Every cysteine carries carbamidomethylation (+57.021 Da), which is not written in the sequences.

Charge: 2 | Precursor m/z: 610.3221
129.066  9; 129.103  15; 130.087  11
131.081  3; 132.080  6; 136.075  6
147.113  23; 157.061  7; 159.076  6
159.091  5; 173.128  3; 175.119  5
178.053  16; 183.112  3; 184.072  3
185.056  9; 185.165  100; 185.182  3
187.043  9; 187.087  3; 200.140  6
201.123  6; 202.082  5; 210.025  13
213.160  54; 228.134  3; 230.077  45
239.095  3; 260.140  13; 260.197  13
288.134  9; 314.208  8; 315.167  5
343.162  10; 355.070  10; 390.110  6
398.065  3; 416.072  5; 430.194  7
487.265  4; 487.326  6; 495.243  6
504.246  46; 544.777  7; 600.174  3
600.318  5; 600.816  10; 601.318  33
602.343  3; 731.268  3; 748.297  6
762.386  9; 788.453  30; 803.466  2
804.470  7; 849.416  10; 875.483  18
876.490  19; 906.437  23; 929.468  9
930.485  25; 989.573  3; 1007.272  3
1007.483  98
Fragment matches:
147.11,y1 +K
260.20,y2 +I
487.33,y4 +NL
762.39,y6 +CD
849.42,y7 +S
906.44,y8 +G
1007.48,y9 +T
504.25,y9++
213.16,b2 +IV
314.21,b3 +T
129.10,y1-H2O
130.09,y1-NH3
495.24,y9-H2O++
544.78,y10-H2O++
185.17,a2
601.32,precursor-H2O++
131.08,int TG-CO
159.08,int TG
173.13,int VT-CO
183.11,int VT-H2O
200.14,int NL-CO
201.12,int VT
202.08,int DN-CO
228.13,int NL
230.08,int DN
343.16,int DNL
390.11,int CDN
Interpretation: IVTGSCDNLIK
Confidence: almost certain
Modified residues: only the fixed ones; Molecular formula: C51H90N14O18S; Calculated monoisotopic mass: 1218.6278 Da; Precursor mass error: +1.5 ppm; Explained intensity: 65%; Cleavages seen: 7 of 10; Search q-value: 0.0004; Protein: Protein SEC13 homolog (sec13, Q54DS8); Residues: 180-190; Protein's organism: Dictyostelium discoideum

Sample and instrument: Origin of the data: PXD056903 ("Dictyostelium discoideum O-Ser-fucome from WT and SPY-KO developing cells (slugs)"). Taxon: Dictyostelium discoideum. Conditions of this sample: strain: AX3; genotype: wild type; treatment: immunoprecipitation with anti-O-Ser-fucose antibody; extract: anti-FOS immunoprecipitate. The protein sample was treated with trypsin for digestion. These are HCD spectra acquired on Q Exactive Plus.